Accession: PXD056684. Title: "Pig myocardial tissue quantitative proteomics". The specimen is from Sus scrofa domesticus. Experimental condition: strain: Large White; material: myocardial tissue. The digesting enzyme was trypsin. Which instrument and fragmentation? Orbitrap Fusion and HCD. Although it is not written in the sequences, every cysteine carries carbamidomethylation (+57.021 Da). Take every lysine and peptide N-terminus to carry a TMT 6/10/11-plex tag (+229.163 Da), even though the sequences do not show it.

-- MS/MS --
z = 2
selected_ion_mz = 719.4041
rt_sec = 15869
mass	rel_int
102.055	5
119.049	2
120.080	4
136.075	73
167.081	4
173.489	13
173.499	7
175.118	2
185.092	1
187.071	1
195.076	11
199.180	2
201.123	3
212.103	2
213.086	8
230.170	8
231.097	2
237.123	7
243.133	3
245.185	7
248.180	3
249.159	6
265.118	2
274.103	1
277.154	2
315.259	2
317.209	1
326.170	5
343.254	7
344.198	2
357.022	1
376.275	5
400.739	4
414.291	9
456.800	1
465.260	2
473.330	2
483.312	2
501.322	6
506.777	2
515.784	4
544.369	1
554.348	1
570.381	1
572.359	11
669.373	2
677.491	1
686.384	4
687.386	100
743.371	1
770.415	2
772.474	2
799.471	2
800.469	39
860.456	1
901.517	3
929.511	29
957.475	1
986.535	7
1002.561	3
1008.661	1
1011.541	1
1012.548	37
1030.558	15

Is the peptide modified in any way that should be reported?
No, none to report.

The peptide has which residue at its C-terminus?
Leucine or isoleucine, written L/I.

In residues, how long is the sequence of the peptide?
Residue count: 11.

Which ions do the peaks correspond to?
y_2 245.185
b_1 343.254
b_2 414.291
b_3 501.322
b_4 572.359
b_5 687.386
b_6 800.469
b_7 929.511
b_8 1030.558
b_3-H2O 483.312
b_4-H2O 554.348
b_5-H2O 669.373
b_8-H2O 1012.548
a_1 315.259
a_3 473.330
a_6 772.474
a_7 901.517
a_8 1002.561
int. AD 187.071
int. ET-H2O 213.086
int. ET 231.097
int. TY-CO 237.123
int. IE 243.133
int. YL-CO 249.159
int. TY 265.118
int. SAD 274.103
int. YL 277.154
immonium E 102.055
immonium Y 136.075
cleaved tag 230.170

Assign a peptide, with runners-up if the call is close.
LASADIETYLL
Chance of being right: 0.99
Next best: none in contention

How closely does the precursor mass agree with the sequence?
Theoretical m/z = 719.4056, thus error = -2.0 ppm.

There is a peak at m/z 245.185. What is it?
Assignment for m/z 245.185: y_2, i.e. the last 2 residues (LL), charge 1+.